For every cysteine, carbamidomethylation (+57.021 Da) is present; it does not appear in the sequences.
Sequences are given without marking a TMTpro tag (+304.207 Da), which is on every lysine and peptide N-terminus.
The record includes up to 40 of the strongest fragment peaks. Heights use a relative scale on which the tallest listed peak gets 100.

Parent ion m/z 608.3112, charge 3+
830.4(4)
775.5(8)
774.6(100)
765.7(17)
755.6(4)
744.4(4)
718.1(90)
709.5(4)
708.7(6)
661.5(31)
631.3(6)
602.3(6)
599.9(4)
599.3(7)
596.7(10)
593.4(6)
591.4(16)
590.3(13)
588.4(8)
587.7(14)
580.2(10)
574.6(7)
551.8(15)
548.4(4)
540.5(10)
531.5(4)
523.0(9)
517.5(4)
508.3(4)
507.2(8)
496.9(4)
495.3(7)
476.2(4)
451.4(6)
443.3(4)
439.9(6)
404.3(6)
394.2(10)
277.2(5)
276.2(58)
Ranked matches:
1. VWQCGGSLEIIPC [0.99]
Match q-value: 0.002
Protein: Polypeptide N-acetylgalactosaminyltransferase (Galnt2, D3ZFD2)
Species: Rattus norvegicus
Cleavage: one end was not made by the enzyme
Marked peaks:
830.4(4) ?
775.5(8) ?
774.6(100) b11^2+
765.7(17) b11-H2O^2+
755.6(4) ?
744.4(4) y6
718.1(90) b10^2+
709.5(4) ?
708.7(6) ?
661.5(31) b9^2+
631.3(6) y5
602.3(6) ?
599.9(4) ?
599.3(7) ?
596.7(10) b8^2+
593.4(6) ?
591.4(16) ?
590.3(13) b2
588.4(8) ?
587.7(14) b8-H2O^2+
580.2(10) ?
574.6(7) ?
551.8(15) ?
548.4(4) ?
540.5(10) b7^2+
531.5(4) ?
523.0(9) ?
517.5(4) ?
508.3(4) ?
507.2(8) ?
496.9(4) b6^2+
495.3(7) ?
476.2(4) ?
451.4(6) ?
443.3(4) ?
439.9(6) ?
404.3(6) b1
394.2(10) ?
277.2(5) ?
276.2(58) y2

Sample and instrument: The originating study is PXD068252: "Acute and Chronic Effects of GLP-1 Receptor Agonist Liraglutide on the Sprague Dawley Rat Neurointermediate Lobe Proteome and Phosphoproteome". Organism(s): Rattus norvegicus. The sample: material: neurointermediate lobe of pituitary; strain: Sprague Dawley; fraction: 10. The enzyme used for digestion was trypsin. Acquisition details: instrument Orbitrap Fusion Lumos, fragmentation CID. Expect fragment mass errors of up to 0.5 m/z.